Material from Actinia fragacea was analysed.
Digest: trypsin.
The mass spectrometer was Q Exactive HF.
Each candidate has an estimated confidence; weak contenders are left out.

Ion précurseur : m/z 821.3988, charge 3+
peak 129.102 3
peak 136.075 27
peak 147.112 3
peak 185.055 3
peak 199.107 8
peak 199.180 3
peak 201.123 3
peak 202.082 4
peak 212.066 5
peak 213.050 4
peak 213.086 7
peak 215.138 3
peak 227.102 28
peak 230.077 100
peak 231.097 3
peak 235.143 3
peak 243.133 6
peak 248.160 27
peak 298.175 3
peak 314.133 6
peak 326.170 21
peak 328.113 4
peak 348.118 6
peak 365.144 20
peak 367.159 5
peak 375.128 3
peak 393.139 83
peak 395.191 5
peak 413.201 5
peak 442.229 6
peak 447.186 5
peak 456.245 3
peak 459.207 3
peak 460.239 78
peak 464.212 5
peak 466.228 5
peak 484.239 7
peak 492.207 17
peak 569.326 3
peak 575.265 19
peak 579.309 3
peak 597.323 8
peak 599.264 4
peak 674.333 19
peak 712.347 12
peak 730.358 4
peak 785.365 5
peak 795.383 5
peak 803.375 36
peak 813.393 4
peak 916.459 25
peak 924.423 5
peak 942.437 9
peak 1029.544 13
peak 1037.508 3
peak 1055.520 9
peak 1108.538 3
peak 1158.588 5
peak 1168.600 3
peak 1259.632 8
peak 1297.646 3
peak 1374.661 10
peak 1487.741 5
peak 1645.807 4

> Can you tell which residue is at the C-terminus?
It is lysine (K).

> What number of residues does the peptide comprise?
Residue count: 22.

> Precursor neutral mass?
With 1.00728 as the proton mass, (m/z − 1.00728) × 3 = 2461.175 Da.

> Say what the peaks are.
147.112 = y(1) +K | 248.160 = y(2) +T | 460.239 = y(4) +PD | 575.265 = y(5) +D | 674.333 = y(6) +V | 803.375 = y(7) +E | 916.459 = y(8) +I | 1029.544 = y(9) +L | 1158.588 = y(10) +E | 1259.632 = y(11) +T | 1374.661 = y(12) +D | 1487.741 = y(13) +L | 1645.807 = y(15) +SA | 230.077 = b(2) +DN | 393.139 = b(3) +Y | 492.207 = b(4) +V | 129.102 = y(1)-H2O | 442.229 = y(4)-H2O | 785.365 = y(7)-H2O | 1108.538 = y(20)-NH3²⁺ | 212.066 = b(2)-H2O | 213.050 = b(2)-NH3 | 375.128 = b(3)-H2O | 202.082 = a(2) | 365.144 = a(3) | 464.212 = a(4) | 199.107 = internal PE-CO | 213.086 = internal DP | 215.138 = internal EL-CO | 227.102 = internal PE | 231.097 = internal TE | 243.133 = internal EL | 314.133 = internal PDT | 326.170 = internal VPE | 328.113 = internal DPD | 413.201 = internal PEVS | 459.207 = internal LDTE | 484.239 = internal PEVSA | 597.323 = internal PEVSAL | 136.075 = immonium Y

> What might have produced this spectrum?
{"DNYVPEVSALDTELIEVDPDTK": "99%"}

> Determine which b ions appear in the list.
b2, b3 and b4.

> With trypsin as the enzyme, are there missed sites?
Count: 0.